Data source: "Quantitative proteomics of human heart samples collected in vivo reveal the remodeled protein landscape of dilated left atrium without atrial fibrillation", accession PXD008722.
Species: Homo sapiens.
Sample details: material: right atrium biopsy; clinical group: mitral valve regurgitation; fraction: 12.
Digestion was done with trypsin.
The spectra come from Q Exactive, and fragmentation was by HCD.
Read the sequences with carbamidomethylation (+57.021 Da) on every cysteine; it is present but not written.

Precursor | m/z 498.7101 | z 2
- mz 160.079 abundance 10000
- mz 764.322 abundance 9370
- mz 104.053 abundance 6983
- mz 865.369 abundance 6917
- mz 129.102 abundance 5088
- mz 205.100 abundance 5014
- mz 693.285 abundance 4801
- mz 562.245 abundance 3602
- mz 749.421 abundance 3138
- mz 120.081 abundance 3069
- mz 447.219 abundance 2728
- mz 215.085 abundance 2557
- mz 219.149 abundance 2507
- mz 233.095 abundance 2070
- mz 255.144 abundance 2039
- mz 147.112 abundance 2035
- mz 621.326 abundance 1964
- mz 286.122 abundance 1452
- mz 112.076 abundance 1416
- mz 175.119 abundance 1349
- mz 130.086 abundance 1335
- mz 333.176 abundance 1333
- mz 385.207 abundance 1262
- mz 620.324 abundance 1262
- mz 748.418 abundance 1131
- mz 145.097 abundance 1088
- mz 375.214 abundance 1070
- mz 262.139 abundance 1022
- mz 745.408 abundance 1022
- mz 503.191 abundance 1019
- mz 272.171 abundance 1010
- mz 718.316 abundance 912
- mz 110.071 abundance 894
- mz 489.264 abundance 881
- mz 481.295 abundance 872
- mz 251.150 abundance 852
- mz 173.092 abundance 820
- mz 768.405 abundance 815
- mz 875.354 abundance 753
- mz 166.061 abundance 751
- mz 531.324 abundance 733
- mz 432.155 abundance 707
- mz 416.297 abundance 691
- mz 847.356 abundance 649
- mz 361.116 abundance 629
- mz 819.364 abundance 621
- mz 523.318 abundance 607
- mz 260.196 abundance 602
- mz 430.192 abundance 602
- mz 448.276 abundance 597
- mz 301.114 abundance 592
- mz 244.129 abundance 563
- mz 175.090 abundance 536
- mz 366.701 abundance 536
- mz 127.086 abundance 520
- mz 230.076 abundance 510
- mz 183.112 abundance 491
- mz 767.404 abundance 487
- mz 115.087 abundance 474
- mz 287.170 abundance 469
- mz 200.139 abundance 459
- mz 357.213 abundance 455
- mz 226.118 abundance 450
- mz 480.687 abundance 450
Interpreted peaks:
147.112 y1 +K
262.139 y2 +S(fo)
333.176 y3 +A
447.219 y4 +N
562.245 y5 +D
693.285 y6 +M
764.322 y7 +A
865.369 y8 +T
233.095 b2 +MT
129.102 y1-H2O
130.086 y1-NH3
244.129 y2-H2O
430.192 y4-NH3
847.356 y8-H2O
215.085 b2-H2O
286.122 b3-H2O
205.100 a2
145.097 internal TA-CO
173.092 internal TA
230.076 internal DN
301.114 internal DNA
361.116 internal MDN
432.155 internal AMDN
104.053 imm(M)
Top hit: MTAMDNAS(fo)K, fairly high
Backbone bonds with an ion: 8 of 8
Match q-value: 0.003
Protein's organism: Homo sapiens
Measured neutral mass: 995.406 Da